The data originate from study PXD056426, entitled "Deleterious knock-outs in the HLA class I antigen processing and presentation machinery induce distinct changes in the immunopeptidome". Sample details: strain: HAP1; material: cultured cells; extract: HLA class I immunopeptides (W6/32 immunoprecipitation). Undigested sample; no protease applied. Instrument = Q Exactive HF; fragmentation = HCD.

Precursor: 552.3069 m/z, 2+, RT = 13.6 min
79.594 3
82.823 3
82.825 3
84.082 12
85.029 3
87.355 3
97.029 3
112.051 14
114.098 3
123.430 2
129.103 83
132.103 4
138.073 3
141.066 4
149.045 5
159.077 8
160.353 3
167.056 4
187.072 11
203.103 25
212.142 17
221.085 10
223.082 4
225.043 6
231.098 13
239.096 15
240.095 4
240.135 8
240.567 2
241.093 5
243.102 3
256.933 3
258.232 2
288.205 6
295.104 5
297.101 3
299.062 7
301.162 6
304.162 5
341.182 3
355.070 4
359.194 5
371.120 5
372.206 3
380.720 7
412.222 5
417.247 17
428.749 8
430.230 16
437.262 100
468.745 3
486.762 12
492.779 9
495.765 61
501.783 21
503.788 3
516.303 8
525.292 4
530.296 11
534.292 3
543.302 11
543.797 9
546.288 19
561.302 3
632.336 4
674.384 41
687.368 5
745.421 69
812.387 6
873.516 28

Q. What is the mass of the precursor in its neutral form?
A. 1102.599 Da, found by subtracting 1.00728 from the m/z and multiplying the difference by 2.

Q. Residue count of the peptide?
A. Peptide length = 9 residues.

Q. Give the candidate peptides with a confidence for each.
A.
1. TEKAKEERL (0.99)

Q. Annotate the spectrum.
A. imm(K-17) at 84.082, y1 at 132.103, a2 at 203.103, b2 at 231.098, y2 at 288.205, b3-18 at 341.182, b3 at 359.194, b4-18 at 412.222, y3 at 417.247, y7-17^2 at 428.749, b4 at 430.230, y7^2 at 437.262, b8^2 at 486.762, y8-18^2 at 492.779, y8^2 at 501.783, parent-18^2 at 543.302, parent-17^2 at 543.797, y4 at 546.288, y5 at 674.384, b6 at 687.368, y6 at 745.421, y7 at 873.516

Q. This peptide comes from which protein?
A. Inner centromere protein (INCENP, Q9NQS7), residues 610 to 618.

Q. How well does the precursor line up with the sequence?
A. A theoretical m/z of 552.3064 puts the error at +0.9 ppm.